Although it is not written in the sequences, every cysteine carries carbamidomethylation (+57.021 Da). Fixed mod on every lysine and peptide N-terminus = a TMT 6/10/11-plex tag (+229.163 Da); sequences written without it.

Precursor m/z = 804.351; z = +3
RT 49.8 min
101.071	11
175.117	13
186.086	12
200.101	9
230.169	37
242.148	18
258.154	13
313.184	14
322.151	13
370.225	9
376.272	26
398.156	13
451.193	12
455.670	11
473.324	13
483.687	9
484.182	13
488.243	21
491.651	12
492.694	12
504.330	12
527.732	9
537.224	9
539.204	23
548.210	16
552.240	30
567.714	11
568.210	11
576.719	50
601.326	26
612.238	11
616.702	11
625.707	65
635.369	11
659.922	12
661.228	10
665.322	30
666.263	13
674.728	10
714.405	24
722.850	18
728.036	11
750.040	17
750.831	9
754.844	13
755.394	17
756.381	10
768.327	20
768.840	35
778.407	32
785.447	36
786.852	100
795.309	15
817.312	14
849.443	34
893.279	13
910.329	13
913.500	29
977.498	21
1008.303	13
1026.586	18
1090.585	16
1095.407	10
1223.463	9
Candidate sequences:
- S(ph)AS(ph)EEDGQGALQALLTEM(ox)R (confidence 0.99)
PTMs: phosphorylation on S1, phosphorylation on S3 and oxidation on M18
Elemental formula: C89[13C]4H158N25[15N]O42P2S
Bond coverage: 11 of 18
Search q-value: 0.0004
Protein match: Si:ch211-155m12.1 (si:ch211-155m12.1, A0A0R4IB87)
Position in protein: 29-47
Taxon: Danio rerio
Observed mass: 2410.031 Da
Stretches of unproven order: S1-E5, G7-A10
Peaks accounted for: Q immonium 101.071, y(1) 175.117, whole tag 230.169, int. GAL 242.148, y(2)-CH4SO 258.154, int. ALQ 313.184, y(2) 322.151, b(2)-H3PO4 370.225, y(3) 451.193, y(4)-CH4SO 488.243, b(3)-H3PO4 537.224, y(4) 552.240, y(5)-CH4SO 601.326, y(5) 665.322, b(4)-H3PO4 666.263, y(6)-CH4SO 714.405, y(6) 778.407, y(7)-CH4SO 785.447, b(5)-H3PO4 795.309, y(7) 849.443, b(5) 893.279, b(6)-H3PO4 910.329, y(8)-CH4SO 913.500, y(8) 977.498, b(6) 1008.303, y(9)-CH4SO 1026.586, y(9) 1090.585, b(8)-H3PO4 1095.407, b(10)-H3PO4 1223.463

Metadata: The sample was taken from Danio rerio. The sample: material: liver; extract: IMAC phosphopeptide enrichment; tmt mix: wild type and elovl6 knockout livers. Enzyme used for proteolysis: trypsin. Precursors were fragmented using HCD; instrument: Q Exactive Plus.